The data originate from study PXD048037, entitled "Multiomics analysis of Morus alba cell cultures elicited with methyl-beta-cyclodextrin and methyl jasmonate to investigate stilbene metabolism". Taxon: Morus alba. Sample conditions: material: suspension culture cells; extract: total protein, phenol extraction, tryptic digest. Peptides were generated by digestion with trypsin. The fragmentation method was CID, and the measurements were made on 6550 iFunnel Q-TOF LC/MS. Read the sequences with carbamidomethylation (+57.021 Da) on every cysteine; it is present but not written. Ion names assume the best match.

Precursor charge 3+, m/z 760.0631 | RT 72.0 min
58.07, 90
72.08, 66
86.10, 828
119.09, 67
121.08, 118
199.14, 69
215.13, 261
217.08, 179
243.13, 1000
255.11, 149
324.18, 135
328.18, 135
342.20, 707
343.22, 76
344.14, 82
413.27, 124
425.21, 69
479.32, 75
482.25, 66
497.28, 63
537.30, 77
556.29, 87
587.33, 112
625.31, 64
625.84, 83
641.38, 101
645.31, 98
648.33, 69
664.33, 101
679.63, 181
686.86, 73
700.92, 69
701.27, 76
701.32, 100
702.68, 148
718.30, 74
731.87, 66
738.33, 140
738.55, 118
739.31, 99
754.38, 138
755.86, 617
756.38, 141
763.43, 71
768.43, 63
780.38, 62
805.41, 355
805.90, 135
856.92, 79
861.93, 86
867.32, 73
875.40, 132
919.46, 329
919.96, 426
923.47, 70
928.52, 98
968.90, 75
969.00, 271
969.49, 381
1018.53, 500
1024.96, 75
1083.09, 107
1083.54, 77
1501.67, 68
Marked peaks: 763.43 (y7); 755.86 (y15 2+); 805.41 (y16 2+); 861.93 (y17 2+); 919.46 (y18 2+); 969.00 (y19 2+); 1018.53 (y20 2+); 243.13 (b2); 342.20 (b3); 556.29 (b5); 768.43 (b7); 805.90 (b16-H2O 2+); 215.13 (a2); 754.38 (precursor-NH3 3+); 199.14 (int VV); 328.18 (int EVV); 72.08 (imm(V)); 86.10 (imm(L/I)); 919.96 (y18 2+ M+1); 969.49 (y19 2+ M+1)
Rank 1: IEVVDLVSEGSSGDKLSSSTLR 0.90
Formula: C95H164N26O38; Monoisotopic mass: 2277.1700 Da; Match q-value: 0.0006; Neutral mass: 2277.167 Da; Residues whose order the peaks leave open: I1-E2, S8-K15, L16-R22